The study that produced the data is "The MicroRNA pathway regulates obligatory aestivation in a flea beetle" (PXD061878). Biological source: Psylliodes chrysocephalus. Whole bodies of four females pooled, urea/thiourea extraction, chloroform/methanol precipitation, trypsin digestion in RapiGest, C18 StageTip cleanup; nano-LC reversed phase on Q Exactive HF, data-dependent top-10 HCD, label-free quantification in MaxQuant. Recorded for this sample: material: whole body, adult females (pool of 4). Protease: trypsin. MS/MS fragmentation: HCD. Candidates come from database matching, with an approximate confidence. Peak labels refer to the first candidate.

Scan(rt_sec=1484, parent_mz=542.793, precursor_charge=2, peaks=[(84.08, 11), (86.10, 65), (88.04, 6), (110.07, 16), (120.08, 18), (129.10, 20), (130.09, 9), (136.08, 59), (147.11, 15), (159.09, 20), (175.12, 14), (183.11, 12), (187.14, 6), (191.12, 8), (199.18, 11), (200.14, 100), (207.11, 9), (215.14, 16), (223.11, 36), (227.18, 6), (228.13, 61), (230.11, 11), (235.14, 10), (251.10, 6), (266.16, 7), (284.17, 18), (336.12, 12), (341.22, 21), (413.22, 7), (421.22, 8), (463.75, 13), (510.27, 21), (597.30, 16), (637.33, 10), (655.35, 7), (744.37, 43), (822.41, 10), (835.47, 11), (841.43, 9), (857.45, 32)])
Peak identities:
147.11  y1 +K
284.17  y2 +H
510.27  y4 +PE
597.30  y5 +S
744.37  y6 +F
857.45  y7 +I
228.13  b2 +NL
341.22  b3 +I
129.10  y1-H2O
130.09  y1-NH3
266.16  y2-H2O
200.14  a2
199.18  internal LI-CO
227.18  internal LI
84.08  imm K-NH3
86.10  imm L/I
110.07  imm H
120.08  imm F
Putative peptide: NLIFSPEHK
Posterior probability: 0.99
Molecular formula: C50H77N13O14
Share of listed intensity explained: 62%
Bond coverage: 6 of 8
Protein match: NAD(+) kinase (PSYICH_LOCUS14739, A0A9P0DDV8)
Residues: 314-322
Taxon: Psylliodes chrysocephalus